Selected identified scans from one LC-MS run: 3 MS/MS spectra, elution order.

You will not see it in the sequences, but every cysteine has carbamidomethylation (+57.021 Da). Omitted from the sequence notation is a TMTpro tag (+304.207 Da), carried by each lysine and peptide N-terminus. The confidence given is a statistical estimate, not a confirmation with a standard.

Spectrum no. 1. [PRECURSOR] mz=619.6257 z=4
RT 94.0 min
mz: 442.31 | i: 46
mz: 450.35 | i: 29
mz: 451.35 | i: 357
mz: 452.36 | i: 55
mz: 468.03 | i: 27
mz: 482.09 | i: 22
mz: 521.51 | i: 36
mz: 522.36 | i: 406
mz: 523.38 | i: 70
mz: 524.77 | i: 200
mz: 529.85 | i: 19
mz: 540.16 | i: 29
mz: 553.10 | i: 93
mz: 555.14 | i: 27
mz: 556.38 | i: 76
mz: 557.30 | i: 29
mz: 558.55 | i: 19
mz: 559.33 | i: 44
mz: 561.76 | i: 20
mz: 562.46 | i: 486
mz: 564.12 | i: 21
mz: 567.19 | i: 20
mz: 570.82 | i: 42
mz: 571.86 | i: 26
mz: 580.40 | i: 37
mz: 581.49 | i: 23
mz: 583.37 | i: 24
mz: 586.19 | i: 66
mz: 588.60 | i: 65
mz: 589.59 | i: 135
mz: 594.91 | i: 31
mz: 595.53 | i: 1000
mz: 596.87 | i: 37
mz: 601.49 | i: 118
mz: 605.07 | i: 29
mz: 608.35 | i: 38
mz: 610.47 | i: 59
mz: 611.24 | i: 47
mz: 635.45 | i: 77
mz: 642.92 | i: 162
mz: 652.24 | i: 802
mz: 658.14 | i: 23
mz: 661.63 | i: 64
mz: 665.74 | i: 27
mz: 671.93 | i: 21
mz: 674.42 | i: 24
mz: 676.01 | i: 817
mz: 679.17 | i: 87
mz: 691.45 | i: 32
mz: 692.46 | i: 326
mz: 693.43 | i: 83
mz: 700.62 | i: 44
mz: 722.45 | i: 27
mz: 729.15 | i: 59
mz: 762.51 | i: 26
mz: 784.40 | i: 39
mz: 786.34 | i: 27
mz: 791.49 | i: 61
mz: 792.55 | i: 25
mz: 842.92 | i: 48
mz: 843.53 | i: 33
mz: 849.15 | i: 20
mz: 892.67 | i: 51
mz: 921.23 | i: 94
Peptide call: HPDKDLEQLVGIAK [confident, 99%]
Protein: Sodium/calcium exchanger 2 (Slc8a2, P48768) | Residues: 326-339
Peaks accounted for:
mz: 442.31 | i: 46 | assignment: b1
mz: 450.35 | i: 29 | assignment: unassigned
mz: 451.35 | i: 357 | assignment: y1
mz: 452.36 | i: 55 | assignment: y1 M+1
mz: 468.03 | i: 27 | assignment: unassigned
mz: 482.09 | i: 22 | assignment: unassigned
mz: 521.51 | i: 36 | assignment: unassigned
mz: 522.36 | i: 406 | assignment: y2
mz: 523.38 | i: 70 | assignment: y2 M+1
mz: 524.77 | i: 200 | assignment: b8 3+
mz: 529.85 | i: 19 | assignment: unassigned
mz: 540.16 | i: 29 | assignment: unassigned
mz: 553.10 | i: 93 | assignment: unassigned
mz: 555.14 | i: 27 | assignment: unassigned
mz: 556.38 | i: 76 | assignment: unassigned
mz: 557.30 | i: 29 | assignment: unassigned
mz: 558.55 | i: 19 | assignment: unassigned
mz: 559.33 | i: 44 | assignment: unassigned
mz: 561.76 | i: 20 | assignment: unassigned
mz: 562.46 | i: 486 | assignment: b9 3+
mz: 564.12 | i: 21 | assignment: unassigned
mz: 567.19 | i: 20 | assignment: unassigned
mz: 570.82 | i: 42 | assignment: unassigned
mz: 571.86 | i: 26 | assignment: unassigned
mz: 580.40 | i: 37 | assignment: unassigned
mz: 581.49 | i: 23 | assignment: unassigned
mz: 583.37 | i: 24 | assignment: unassigned
mz: 586.19 | i: 66 | assignment: unassigned
mz: 588.60 | i: 65 | assignment: unassigned
mz: 589.59 | i: 135 | assignment: unassigned
mz: 594.91 | i: 31 | assignment: unassigned
mz: 595.53 | i: 1000 | assignment: b10 3+
mz: 596.87 | i: 37 | assignment: unassigned
mz: 601.49 | i: 118 | assignment: b5 2+
mz: 605.07 | i: 29 | assignment: unassigned
mz: 608.35 | i: 38 | assignment: unassigned
mz: 610.47 | i: 59 | assignment: unassigned
mz: 611.24 | i: 47 | assignment: unassigned
mz: 635.45 | i: 77 | assignment: y3
mz: 642.92 | i: 162 | assignment: unassigned
mz: 652.24 | i: 802 | assignment: b12 3+
mz: 658.14 | i: 23 | assignment: unassigned
mz: 661.63 | i: 64 | assignment: unassigned
mz: 665.74 | i: 27 | assignment: unassigned
mz: 671.93 | i: 21 | assignment: unassigned
mz: 674.42 | i: 24 | assignment: unassigned
mz: 676.01 | i: 817 | assignment: b13 3+
mz: 679.17 | i: 87 | assignment: y13 3+
mz: 691.45 | i: 32 | assignment: unassigned
mz: 692.46 | i: 326 | assignment: y4
mz: 693.43 | i: 83 | assignment: y4 M+1
mz: 700.62 | i: 44 | assignment: unassigned
mz: 722.45 | i: 27 | assignment: unassigned
mz: 729.15 | i: 59 | assignment: unassigned
mz: 762.51 | i: 26 | assignment: unassigned
mz: 784.40 | i: 39 | assignment: unassigned
mz: 786.34 | i: 27 | assignment: unassigned
mz: 791.49 | i: 61 | assignment: y5
mz: 792.55 | i: 25 | assignment: y5 M+1
mz: 842.92 | i: 48 | assignment: unassigned
mz: 843.53 | i: 33 | assignment: unassigned
mz: 849.15 | i: 20 | assignment: unassigned
mz: 892.67 | i: 51 | assignment: unassigned
mz: 921.23 | i: 94 | assignment: b11 2+

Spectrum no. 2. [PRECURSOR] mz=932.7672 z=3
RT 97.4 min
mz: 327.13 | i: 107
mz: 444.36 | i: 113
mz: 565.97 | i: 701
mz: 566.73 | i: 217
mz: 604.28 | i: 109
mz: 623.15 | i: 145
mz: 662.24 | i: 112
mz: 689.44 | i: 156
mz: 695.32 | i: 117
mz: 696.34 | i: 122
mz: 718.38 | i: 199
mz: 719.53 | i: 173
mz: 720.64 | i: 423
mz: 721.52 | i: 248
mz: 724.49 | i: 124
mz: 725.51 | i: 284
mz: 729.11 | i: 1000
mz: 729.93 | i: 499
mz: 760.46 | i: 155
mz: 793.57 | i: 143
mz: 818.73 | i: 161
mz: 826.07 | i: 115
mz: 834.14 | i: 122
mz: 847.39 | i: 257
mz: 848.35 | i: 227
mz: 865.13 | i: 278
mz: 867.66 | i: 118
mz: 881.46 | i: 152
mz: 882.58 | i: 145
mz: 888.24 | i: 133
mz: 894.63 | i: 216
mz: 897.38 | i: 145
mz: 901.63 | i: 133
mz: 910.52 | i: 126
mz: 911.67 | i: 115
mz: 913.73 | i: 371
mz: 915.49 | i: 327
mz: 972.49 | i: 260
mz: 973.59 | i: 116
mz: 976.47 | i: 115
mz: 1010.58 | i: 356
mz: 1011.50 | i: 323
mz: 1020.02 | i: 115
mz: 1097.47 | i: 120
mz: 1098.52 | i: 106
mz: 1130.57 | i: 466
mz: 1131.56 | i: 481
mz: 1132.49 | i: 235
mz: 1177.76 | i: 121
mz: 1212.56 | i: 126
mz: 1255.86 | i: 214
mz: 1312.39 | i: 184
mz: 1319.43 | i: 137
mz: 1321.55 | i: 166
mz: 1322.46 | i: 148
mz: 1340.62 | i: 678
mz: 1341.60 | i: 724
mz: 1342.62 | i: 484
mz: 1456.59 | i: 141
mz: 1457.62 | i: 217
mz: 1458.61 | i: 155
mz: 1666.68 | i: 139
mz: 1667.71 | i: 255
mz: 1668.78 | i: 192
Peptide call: YLNWESDQPDNPGEENCGVIR [confident, 99%]
Protein: C-type mannose receptor 2 (Mrc2, Q4TU93) | Residues: 318-338
Peaks accounted for:
mz: 327.13 | i: 107 | assignment: unassigned
mz: 444.36 | i: 113 | assignment: y4
mz: 565.97 | i: 701 | assignment: y10 2+
mz: 566.73 | i: 217 | assignment: unassigned
mz: 604.28 | i: 109 | assignment: y5
mz: 623.15 | i: 145 | assignment: y11 2+
mz: 662.24 | i: 112 | assignment: unassigned
mz: 689.44 | i: 156 | assignment: unassigned
mz: 695.32 | i: 117 | assignment: b3
mz: 696.34 | i: 122 | assignment: unassigned
mz: 718.38 | i: 199 | assignment: y6
mz: 719.53 | i: 173 | assignment: unassigned
mz: 720.64 | i: 423 | assignment: unassigned
mz: 721.52 | i: 248 | assignment: unassigned
mz: 724.49 | i: 124 | assignment: unassigned
mz: 725.51 | i: 284 | assignment: unassigned
mz: 729.11 | i: 1000 | assignment: y13 2+
mz: 729.93 | i: 499 | assignment: unassigned
mz: 760.46 | i: 155 | assignment: unassigned
mz: 793.57 | i: 143 | assignment: unassigned
mz: 818.73 | i: 161 | assignment: unassigned
mz: 826.07 | i: 115 | assignment: unassigned
mz: 834.14 | i: 122 | assignment: b11 2+
mz: 847.39 | i: 257 | assignment: y7
mz: 848.35 | i: 227 | assignment: unassigned
mz: 865.13 | i: 278 | assignment: unassigned
mz: 867.66 | i: 118 | assignment: unassigned
mz: 881.46 | i: 152 | assignment: b4
mz: 882.58 | i: 145 | assignment: unassigned
mz: 888.24 | i: 133 | assignment: unassigned
mz: 894.63 | i: 216 | assignment: unassigned
mz: 897.38 | i: 145 | assignment: unassigned
mz: 901.63 | i: 133 | assignment: unassigned
mz: 910.52 | i: 126 | assignment: unassigned
mz: 911.67 | i: 115 | assignment: unassigned
mz: 913.73 | i: 371 | assignment: unassigned
mz: 915.49 | i: 327 | assignment: unassigned
mz: 972.49 | i: 260 | assignment: unassigned
mz: 973.59 | i: 116 | assignment: unassigned
mz: 976.47 | i: 115 | assignment: y8
mz: 1010.58 | i: 356 | assignment: b5
mz: 1011.50 | i: 323 | assignment: unassigned
mz: 1020.02 | i: 115 | assignment: unassigned
mz: 1097.47 | i: 120 | assignment: b6 or b16 2+
mz: 1098.52 | i: 106 | assignment: unassigned
mz: 1130.57 | i: 466 | assignment: y10
mz: 1131.56 | i: 481 | assignment: unassigned
mz: 1132.49 | i: 235 | assignment: unassigned
mz: 1177.76 | i: 121 | assignment: unassigned
mz: 1212.56 | i: 126 | assignment: b7
mz: 1255.86 | i: 214 | assignment: unassigned
mz: 1312.39 | i: 184 | assignment: unassigned
mz: 1319.43 | i: 137 | assignment: unassigned
mz: 1321.55 | i: 166 | assignment: unassigned
mz: 1322.46 | i: 148 | assignment: unassigned
mz: 1340.62 | i: 678 | assignment: b8
mz: 1341.60 | i: 724 | assignment: unassigned
mz: 1342.62 | i: 484 | assignment: unassigned
mz: 1456.59 | i: 141 | assignment: y13
mz: 1457.62 | i: 217 | assignment: unassigned
mz: 1458.61 | i: 155 | assignment: unassigned
mz: 1666.68 | i: 139 | assignment: b11
mz: 1667.71 | i: 255 | assignment: unassigned
mz: 1668.78 | i: 192 | assignment: unassigned

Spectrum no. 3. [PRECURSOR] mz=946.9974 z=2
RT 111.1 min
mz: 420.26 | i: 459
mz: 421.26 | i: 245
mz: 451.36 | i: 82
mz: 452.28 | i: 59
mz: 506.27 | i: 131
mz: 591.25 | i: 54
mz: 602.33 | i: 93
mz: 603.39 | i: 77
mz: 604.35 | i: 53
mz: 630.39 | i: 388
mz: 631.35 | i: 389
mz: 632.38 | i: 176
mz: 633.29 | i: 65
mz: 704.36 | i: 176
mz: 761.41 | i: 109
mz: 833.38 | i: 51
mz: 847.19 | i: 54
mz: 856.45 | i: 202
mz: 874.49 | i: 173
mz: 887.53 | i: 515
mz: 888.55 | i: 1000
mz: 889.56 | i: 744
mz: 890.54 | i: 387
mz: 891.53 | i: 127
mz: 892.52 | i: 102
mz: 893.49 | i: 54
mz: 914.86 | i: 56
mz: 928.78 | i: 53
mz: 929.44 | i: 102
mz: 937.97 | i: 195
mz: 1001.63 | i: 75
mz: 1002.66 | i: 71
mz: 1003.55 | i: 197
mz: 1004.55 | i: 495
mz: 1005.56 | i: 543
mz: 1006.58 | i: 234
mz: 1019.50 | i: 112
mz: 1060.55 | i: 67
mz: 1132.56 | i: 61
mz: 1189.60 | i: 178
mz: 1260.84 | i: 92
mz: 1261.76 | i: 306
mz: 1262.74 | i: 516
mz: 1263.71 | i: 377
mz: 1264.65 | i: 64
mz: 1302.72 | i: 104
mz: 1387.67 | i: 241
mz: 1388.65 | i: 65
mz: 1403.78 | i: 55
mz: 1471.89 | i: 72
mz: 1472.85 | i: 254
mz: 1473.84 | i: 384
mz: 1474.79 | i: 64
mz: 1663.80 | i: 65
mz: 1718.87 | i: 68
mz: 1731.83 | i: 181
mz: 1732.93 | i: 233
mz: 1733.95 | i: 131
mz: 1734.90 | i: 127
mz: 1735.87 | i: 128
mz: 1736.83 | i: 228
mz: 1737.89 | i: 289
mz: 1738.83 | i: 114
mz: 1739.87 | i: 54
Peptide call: GGSPSALWEITWER [probable, 90%]
Protein: Golgi brefeldin A resistant guanine nucleotide exchange factor 1 (Gbf1, F1M8X9) | Residues: 1694-1707
Peaks accounted for:
mz: 420.26 | i: 459 | assignment: unassigned
mz: 421.26 | i: 245 | assignment: unassigned
mz: 451.36 | i: 82 | assignment: unassigned
mz: 452.28 | i: 59 | assignment: unassigned
mz: 506.27 | i: 131 | assignment: b3
mz: 591.25 | i: 54 | assignment: y4
mz: 602.33 | i: 93 | assignment: y9 2+
mz: 603.39 | i: 77 | assignment: unassigned
mz: 604.35 | i: 53 | assignment: unassigned
mz: 630.39 | i: 388 | assignment: unassigned
mz: 631.35 | i: 389 | assignment: unassigned
mz: 632.38 | i: 176 | assignment: unassigned
mz: 633.29 | i: 65 | assignment: unassigned
mz: 704.36 | i: 176 | assignment: y5
mz: 761.41 | i: 109 | assignment: b6
mz: 833.38 | i: 51 | assignment: y6
mz: 847.19 | i: 54 | assignment: unassigned
mz: 856.45 | i: 202 | assignment: b7-H2O
mz: 874.49 | i: 173 | assignment: b7
mz: 887.53 | i: 515 | assignment: unassigned
mz: 888.55 | i: 1000 | assignment: unassigned
mz: 889.56 | i: 744 | assignment: unassigned
mz: 890.54 | i: 387 | assignment: unassigned
mz: 891.53 | i: 127 | assignment: unassigned
mz: 892.52 | i: 102 | assignment: unassigned
mz: 893.49 | i: 54 | assignment: unassigned
mz: 914.86 | i: 56 | assignment: unassigned
mz: 928.78 | i: 53 | assignment: unassigned
mz: 929.44 | i: 102 | assignment: unassigned
mz: 937.97 | i: 195 | assignment: p-H2O 2+
mz: 1001.63 | i: 75 | assignment: y7-H2O
mz: 1002.66 | i: 71 | assignment: unassigned
mz: 1003.55 | i: 197 | assignment: unassigned
mz: 1004.55 | i: 495 | assignment: unassigned
mz: 1005.56 | i: 543 | assignment: unassigned
mz: 1006.58 | i: 234 | assignment: unassigned
mz: 1019.50 | i: 112 | assignment: y7
mz: 1060.55 | i: 67 | assignment: b8
mz: 1132.56 | i: 61 | assignment: y8
mz: 1189.60 | i: 178 | assignment: b9
mz: 1260.84 | i: 92 | assignment: unassigned
mz: 1261.76 | i: 306 | assignment: unassigned
mz: 1262.74 | i: 516 | assignment: unassigned
mz: 1263.71 | i: 377 | assignment: unassigned
mz: 1264.65 | i: 64 | assignment: unassigned
mz: 1302.72 | i: 104 | assignment: b10
mz: 1387.67 | i: 241 | assignment: y11
mz: 1388.65 | i: 65 | assignment: y11 M+1
mz: 1403.78 | i: 55 | assignment: b11
mz: 1471.89 | i: 72 | assignment: unassigned
mz: 1472.85 | i: 254 | assignment: unassigned
mz: 1473.84 | i: 384 | assignment: unassigned
mz: 1474.79 | i: 64 | assignment: unassigned
mz: 1663.80 | i: 65 | assignment: unassigned
mz: 1718.87 | i: 68 | assignment: b13
mz: 1731.83 | i: 181 | assignment: unassigned
mz: 1732.93 | i: 233 | assignment: unassigned
mz: 1733.95 | i: 131 | assignment: unassigned
mz: 1734.90 | i: 127 | assignment: unassigned
mz: 1735.87 | i: 128 | assignment: unassigned
mz: 1736.83 | i: 228 | assignment: unassigned
mz: 1737.89 | i: 289 | assignment: unassigned
mz: 1738.83 | i: 114 | assignment: unassigned
mz: 1739.87 | i: 54 | assignment: unassigned

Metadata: Sample origin: Rattus norvegicus. Recorded for this sample: strain: Sprague Dawley; material: supraoptic nucleus (neuronal cell bodies); group: treatments mixed within TMT plex: control and 48 h water deprivation; fraction: 12. The peptides come from proteins digested with trypsin. Mass spectrometer Orbitrap Fusion Lumos, fragmentation CID. Low-resolution MS/MS; allow 0.5 m/z on fragment masses.